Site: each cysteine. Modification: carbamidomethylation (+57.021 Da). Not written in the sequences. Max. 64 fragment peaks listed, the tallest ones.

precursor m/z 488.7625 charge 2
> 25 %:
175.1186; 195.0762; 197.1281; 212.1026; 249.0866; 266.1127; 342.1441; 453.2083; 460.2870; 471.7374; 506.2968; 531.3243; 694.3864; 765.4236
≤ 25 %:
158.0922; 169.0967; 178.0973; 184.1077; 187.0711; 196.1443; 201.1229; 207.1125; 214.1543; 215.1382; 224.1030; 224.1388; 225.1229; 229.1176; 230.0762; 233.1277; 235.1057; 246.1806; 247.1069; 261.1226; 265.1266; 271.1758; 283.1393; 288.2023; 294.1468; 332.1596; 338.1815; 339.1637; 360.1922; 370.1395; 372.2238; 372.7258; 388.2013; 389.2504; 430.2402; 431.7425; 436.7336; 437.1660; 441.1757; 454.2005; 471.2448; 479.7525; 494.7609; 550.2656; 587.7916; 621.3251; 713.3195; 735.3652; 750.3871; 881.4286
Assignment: NPAYAATLR (0.99)
Error: -3.4 ppm
Explained intensity: 56%
Bonds covered: 8 of 8
From protein: Glutathione hydrolase proenzyme (ggt, Q5LVR7)
Organism: Ruegeria pomeroyi
Residues the ladder does not order: none
Fragment annotation: y1-17 at 158.0922 | internal-PA at 169.0967 | y1 at 175.1186 | a2 at 184.1077 | b2-17 at 195.0762 | internal-TL-18 at 197.1281 | internal-AY-28 at 207.1125 | b2 at 212.1026 | internal-TL at 215.1382 | internal-AY at 235.1057 | b3-18 at 265.1266 | b3-17 at 266.1127 | y2-17 at 271.1758 | b3 at 283.1393 | y2 at 288.2023 | internal-PAY at 332.1596 | y3-17 at 372.2238 | y3 at 389.2504 | y8(2+) at 431.7425 | y4 at 460.2870 | y5 at 531.3243 | y6 at 694.3864 | y7 at 765.4236

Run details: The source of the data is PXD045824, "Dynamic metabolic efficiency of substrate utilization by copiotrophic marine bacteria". Organisms in this study: Alteromonas macleodii and Ruegeria pomeroyi DSS-3. The sample: strain: DSS-3; material: cells; medium: acetate. Digestion: trypsin. Data acquired on Orbitrap Fusion.